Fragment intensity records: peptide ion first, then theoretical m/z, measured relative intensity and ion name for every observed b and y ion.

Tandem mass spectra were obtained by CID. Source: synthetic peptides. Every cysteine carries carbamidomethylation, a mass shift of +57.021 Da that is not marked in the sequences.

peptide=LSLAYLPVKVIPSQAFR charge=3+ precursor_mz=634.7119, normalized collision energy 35
197.116: 1 <y3²⁺>
201.123: 1 <b2>
261.145: 1 <y4²⁺>
314.207: 1 <b3>
322.187: 1 <y2>
353.188: 15 <y6²⁺>
385.245: 2 <b4>
393.224: 1 <y3>
409.730: 2 <y7²⁺>
493.308: 2 <b9²⁺>
521.283: 1 <y4>
523.311: 1 <y9²⁺>
542.842: 16 <b10²⁺>
548.308: 3 <b5>
572.846: 1 <y10²⁺>
599.384: 59 <b11²⁺>
608.315: 3 <y5>
621.372: 13 <y11²⁺>
661.392: 4 <b6>
677.914: 8 <y12²⁺>
691.426: 1 <b13²⁺>
705.368: 100 <y6>
755.456: 1 <b14²⁺>
759.446: 18 <y13²⁺>
790.974: 1 <b15²⁺>
794.964: 13 <y14²⁺>
818.452: 1 <y7>
851.506: 21 <y15²⁺>
857.513: 1 <b8>
895.022: 5 <y16²⁺>
917.520: 1 <y8>
985.608: 1 <b9>
1045.615: 1 <y9>
1084.677: 18 <b10>
1144.684: 1 <y10>
1197.760: 5 <b11>
1241.736: 1 <y11>

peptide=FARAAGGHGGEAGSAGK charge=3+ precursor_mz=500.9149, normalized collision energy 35
147.113: 2 <y1>
181.605: 1 <y4²⁺>
188.111: 1 <b3²⁺>
204.134: 7 <y2>
210.116: 1 <y5²⁺>
219.113: 1 <b2>
259.148: 1 <b5²⁺>
275.171: 4 <y3>
316.169: 1 <b7²⁺>
338.667: 1 <y8²⁺>
362.203: 9 <y4>
367.177: 1 <y9²⁺>
375.214: 6 <b3>
384.699: 70 <b8²⁺>
413.209: 40 <b9²⁺>
419.225: 9 <y5>
435.707: 19 <y10²⁺>
441.720: 20 <b10²⁺>
464.218: 2 <y11²⁺>
490.262: 22 <y6>
492.728: 5 <y12²⁺>
506.241: 13 <b11²⁺>
517.288: 3 <b5>
528.247: 4 <y13²⁺>
541.760: 18 <b12²⁺>
563.765: 4 <y14²⁺>
570.271: 18 <b13²⁺>
574.310: 5 <b6>
613.787: 21 <b14²⁺>
619.305: 8 <y7>
631.331: 53 <b7>
641.816: 4 <y15²⁺>
649.305: 15 <b15²⁺>
676.326: 29 <y8>
677.816: 32 <b16²⁺>
733.348: 100 <y9>
768.390: 7 <b8>
825.411: 1 <b9>
870.406: 1 <y10>
882.433: 1 <b10>
927.428: 1 <y11>
984.449: 1 <y12>
1011.476: 1 <b11>
1055.486: 1 <y13>
1082.513: 1 <b12>
1126.524: 1 <y14>
1139.534: 1 <b13>

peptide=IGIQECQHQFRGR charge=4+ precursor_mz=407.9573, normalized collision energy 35
116.574: 1 <y2²⁺>
130.085: 1 <y3³⁺>
171.113: 2 <b2>
175.119: 1 <y1>
179.108: 1 <y4³⁺>
194.624: 1 <y3²⁺>
232.140: 1 <y2>
267.481: 1 <y6³⁺>
268.159: 1 <y4²⁺>
284.197: 1 <b3>
310.167: 1 <y7³⁺>
332.188: 1 <y5²⁺>
363.510: 1 <y8³⁺>
400.717: 4 <y6²⁺>
412.255: 1 <b4>
449.211: 11 <y10³⁺>
464.747: 1 <y7²⁺>
483.727: 1 <b8²⁺>
486.905: 27 <y11³⁺>
505.913: 100 <y12³⁺>
541.298: 1 <b5>
544.762: 1 <y8²⁺>
547.756: 1 <b9²⁺>
609.283: 3 <y9²⁺>
621.290: 1 <b10²⁺>
663.369: 1 <y5>
673.313: 4 <y10²⁺>
699.341: 1 <b11²⁺>
701.329: 1 <b6>
758.365: 1 <y12²⁺>
829.387: 1 <b7>
966.446: 1 <b8>

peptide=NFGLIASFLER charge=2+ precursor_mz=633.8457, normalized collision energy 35
262.119: 17 <b2>
304.162: 10 <y2>
319.140: 40 <b3>
326.177: 1 <y5²⁺>
361.695: 1 <y6²⁺>
417.246: 11 <y3>
418.237: 2 <y7²⁺>
432.224: 46 <b4>
474.779: 1 <y8²⁺>
503.290: 3 <y9²⁺>
545.308: 45 <b5>
564.314: 18 <y4>
576.824: 8 <y10²⁺>
616.345: 26 <b6>
651.346: 48 <y5>
703.377: 8 <b7>
722.383: 94 <y6>
835.467: 100 <y7>
850.446: 4 <b8>
948.551: 10 <y8>
963.530: 8 <b9>
1005.573: 46 <y9>
1092.572: 5 <b10>
1152.641: 1 <y10>

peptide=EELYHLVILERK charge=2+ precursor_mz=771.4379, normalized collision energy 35
259.092: 6 <b2>
303.214: 14 <y2>
372.177: 8 <b3>
379.250: 1 <y6²⁺>
432.257: 9 <y3>
435.792: 1 <y7²⁺>
499.271: 1 <b8²⁺>
504.322: 21 <y8²⁺>
535.240: 2 <b4>
545.341: 36 <y4>
555.813: 1 <b9²⁺>
585.853: 31 <y9²⁺>
620.335: 1 <b10²⁺>
642.395: 53 <y10²⁺>
658.425: 61 <y5>
672.299: 28 <b5>
698.385: 100 <b11²⁺>
757.493: 83 <y6>
785.383: 30 <b6>
870.577: 66 <y7>
884.451: 35 <b7>
997.535: 24 <b8>
1007.636: 67 <y8>
1110.619: 10 <b9>
1170.699: 15 <y9>
1239.662: 13 <b10>
1283.783: 4 <y10>
1395.763: 3 <b11>
1412.826: 1 <y11>

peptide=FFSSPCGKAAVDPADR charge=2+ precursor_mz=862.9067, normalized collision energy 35
290.146: 1 <y2>
295.144: 1 <b2>
361.183: 1 <y3>
382.176: 1 <b3>
456.208: 1 <b8²⁺>
458.236: 100 <y4>
469.208: 1 <b4>
527.245: 1 <b10²⁺>
566.261: 1 <b5>
573.263: 8 <y5>
628.806: 15 <y12²⁺>
634.292: 1 <b12²⁺>
672.322: 11 <y13²⁺>
672.331: 11 <y6>
682.819: 1 <b13²⁺>
715.838: 11 <y14²⁺>
718.337: 1 <b14²⁺>
726.292: 1 <b6>
743.368: 8 <y7>
775.851: 1 <b15²⁺>
783.313: 1 <b7>
789.372: 4 <y15²⁺>
814.405: 13 <y8>
911.408: 4 <b8>
942.500: 2 <y9>
982.445: 6 <b9>
999.522: 5 <y10>
1053.482: 4 <b10>
1152.551: 8 <b11>
1159.552: 2 <y11>
1256.605: 12 <y12>
1267.578: 94 <b12>
1343.637: 1 <y13>
1364.630: 1 <b13>
1430.669: 2 <y14>
1435.667: 1 <b14>
1550.694: 6 <b15>
1577.738: 1 <y15>

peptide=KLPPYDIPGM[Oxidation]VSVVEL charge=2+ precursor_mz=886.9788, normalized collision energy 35
261.145: 1 <y2>
339.239: 1 <b3>
360.213: 6 <y3>
436.292: 1 <b4>
459.281: 2 <y4>
462.763: 1 <b8²⁺>
491.274: 1 <b9²⁺>
546.313: 5 <y5>
564.792: 1 <b10²⁺>
599.355: 7 <b5>
614.326: 3 <b11²⁺>
645.382: 3 <y6>
657.842: 4 <b12²⁺>
707.376: 31 <b13²⁺>
714.382: 13 <b6>
756.910: 92 <b14²⁺>
792.417: 3 <y7>
821.431: 100 <b15²⁺>
827.466: 72 <b7>
849.439: 6 <y8>
924.519: 2 <b8>
946.491: 63 <y9>
981.540: 1 <b9>
1059.575: 10 <y10>
1128.576: 7 <b10>
1174.602: 3 <y11>
1227.644: 18 <b11>
1314.676: 8 <b12>
1337.666: 1 <y12>
1413.745: 31 <b13>
1434.719: 1 <y13>
1512.813: 16 <b14>
1531.771: 26 <y14>
1641.856: 1 <b15>
1644.855: 1 <y15>

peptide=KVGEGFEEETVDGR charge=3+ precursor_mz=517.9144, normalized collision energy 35
174.087: 1 <y3²⁺>
175.119: 5 <y1>
223.622: 3 <y4²⁺>
228.171: 5 <b2>
232.140: 32 <y2>
236.132: 1 <b5²⁺>
274.145: 20 <y5²⁺>
285.192: 1 <b3>
309.666: 1 <b6²⁺>
338.667: 7 <y6²⁺>
347.167: 100 <y3>
374.187: 14 <b7²⁺>
403.188: 13 <y7²⁺>
414.235: 11 <b4>
438.709: 27 <b8²⁺>
446.236: 75 <y4>
467.709: 6 <y8²⁺>
471.256: 8 <b5>
503.230: 60 <b9²⁺>
541.243: 4 <y9²⁺>
547.283: 77 <y5>
553.754: 39 <b10²⁺>
569.754: 3 <y10²⁺>
603.288: 42 <b11²⁺>
618.325: 27 <b6>
634.276: 2 <y11²⁺>
660.801: 16 <b12²⁺>
662.786: 8 <y12²⁺>
676.326: 26 <y6>
689.312: 5 <b13²⁺>
712.320: 17 <y13²⁺>
747.367: 32 <b7>
805.369: 9 <y7>
876.410: 18 <b8>
934.411: 1 <y8>
1005.452: 11 <b9>
1081.480: 1 <y9>
1106.500: 3 <b10>

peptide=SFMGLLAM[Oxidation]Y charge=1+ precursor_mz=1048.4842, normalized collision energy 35
329.117: 9 <y2>
366.148: 1 <b3>
400.154: 11 <y3>
423.170: 1 <b4>
513.238: 32 <y4>
536.254: 14 <b5>
626.322: 8 <y5>
649.338: 43 <b6>
683.343: 25 <y6>
720.375: 63 <b7>
814.384: 52 <y7>
867.410: 100 <b8>
961.452: 1 <y8>

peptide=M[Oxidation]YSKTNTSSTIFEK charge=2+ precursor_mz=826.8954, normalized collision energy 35
276.155: 10 <y2>
311.106: 21 <b2>
398.138: 16 <b3>
406.213: 2 <y7²⁺>
423.224: 50 <y3>
456.737: 5 <y8²⁺>
465.205: 2 <b8²⁺>
526.233: 9 <b4>
536.308: 14 <y4>
559.245: 25 <b10²⁺>
564.283: 3 <y10²⁺>
627.281: 15 <b5>
628.330: 17 <y11²⁺>
637.356: 16 <y5>
671.846: 52 <y12²⁺>
689.321: 9 <b12²⁺>
724.388: 22 <y6>
741.324: 16 <b6>
753.378: 18 <y13²⁺>
753.843: 18 <b13²⁺>
811.420: 35 <y7>
842.371: 4 <b7>
912.467: 26 <y8>
929.403: 7 <b8>
1016.435: 7 <b9>
1026.510: 53 <y9>
1117.483: 62 <b10>
1127.558: 100 <y10>
1230.567: 25 <b11>
1255.653: 27 <y11>
1342.685: 28 <y12>
1377.635: 20 <b12>
1505.748: 5 <y13>
1506.678: 18 <b13>

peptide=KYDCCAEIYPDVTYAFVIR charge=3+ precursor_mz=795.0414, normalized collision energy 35
284.115: 1 <b4²⁺>
288.203: 5 <y2>
292.166: 1 <b2>
303.192: 1 <y5²⁺>
364.131: 1 <b5²⁺>
387.271: 9 <y3>
407.193: 1 <b3>
435.248: 1 <y7²⁺>
464.170: 3 <b7²⁺>
484.782: 1 <y8²⁺>
520.712: 11 <b8²⁺>
534.340: 30 <y4>
542.295: 1 <y9²⁺>
567.223: 2 <b4>
590.822: 100 <y10²⁺>
602.244: 36 <b9²⁺>
605.377: 31 <y5>
650.770: 7 <b10²⁺>
672.353: 50 <y11²⁺>
708.284: 5 <b11²⁺>
727.254: 3 <b5>
728.895: 2 <y12²⁺>
757.818: 43 <b12²⁺>
768.440: 36 <y6>
798.291: 1 <b6>
869.488: 46 <y7>
889.874: 19 <b14²⁺>
908.951: 1 <y15²⁺>
925.392: 42 <b15²⁺>
927.333: 17 <b7>
968.556: 10 <y8>
988.966: 1 <y16²⁺>
1040.418: 58 <b8>
1046.479: 1 <y17²⁺>
1083.583: 10 <y9>
1128.011: 1 <y18²⁺>
1180.636: 88 <y10>
1203.481: 75 <b9>
1300.534: 1 <b10>
1343.699: 8 <y11>
1415.561: 1 <b11>
1456.783: 1 <y12>
1514.629: 1 <b12>
1585.826: 1 <y13>
1615.677: 1 <b13>

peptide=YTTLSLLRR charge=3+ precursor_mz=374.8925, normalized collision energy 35
175.119: 4 <y1>
222.656: 1 <y3²⁺>
265.118: 63 <b2>
279.198: 3 <y4²⁺>
322.714: 14 <y5²⁺>
331.220: 1 <y2>
366.166: 1 <b3>
379.256: 18 <y6²⁺>
444.304: 1 <y3>
474.779: 2 <b8²⁺>
480.303: 100 <y8²⁺>
557.388: 1 <y4>
566.282: 1 <b5>
644.420: 1 <y5>
679.366: 1 <b6>
757.504: 1 <y6>

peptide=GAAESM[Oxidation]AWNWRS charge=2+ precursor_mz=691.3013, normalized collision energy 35
200.103: 1 <b3>
262.151: 18 <y2>
329.146: 5 <b4>
410.198: 1 <y6²⁺>
416.178: 4 <b5>
448.230: 47 <y3>
483.716: 1 <y7²⁺>
527.232: 5 <y8²⁺>
562.273: 69 <y4>
563.213: 20 <b6>
591.753: 4 <y9²⁺>
627.272: 21 <y10²⁺>
634.250: 17 <b7>
638.780: 100 <b11²⁺>
662.791: 2 <y11²⁺>
748.353: 41 <y5>
819.390: 32 <y6>
820.329: 46 <b8>
934.372: 20 <b9>
966.425: 13 <y7>
1053.457: 28 <y8>
1120.452: 15 <b10>
1182.500: 4 <y9>
1253.537: 1 <y10>
1276.553: 1 <b11>

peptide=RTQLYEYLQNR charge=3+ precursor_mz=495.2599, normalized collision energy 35
145.085: 1 <y2²⁺>
175.119: 2 <y1>
193.611: 1 <b3²⁺>
209.114: 2 <y3²⁺>
250.153: 2 <b4²⁺>
258.156: 1 <b2>
265.656: 7 <y4²⁺>
289.162: 16 <y2>
331.685: 19 <b5²⁺>
347.188: 30 <y5²⁺>
386.215: 7 <b3>
396.206: 28 <b6²⁺>
411.709: 6 <y6²⁺>
417.220: 62 <y3>
477.738: 54 <b7²⁺>
499.299: 21 <b4>
530.305: 31 <y4>
534.280: 100 <b8²⁺>
549.783: 1 <y8²⁺>
598.309: 15 <b9²⁺>
613.812: 1 <y9²⁺>
655.330: 6 <b10²⁺>
662.362: 14 <b5>
664.336: 1 <y10²⁺>
693.368: 30 <y5>
791.405: 27 <b6>
822.410: 13 <y6>
954.468: 13 <b7>
985.474: 1 <y7>
1067.552: 1 <b8>
1195.611: 1 <b9>
1226.616: 1 <y9>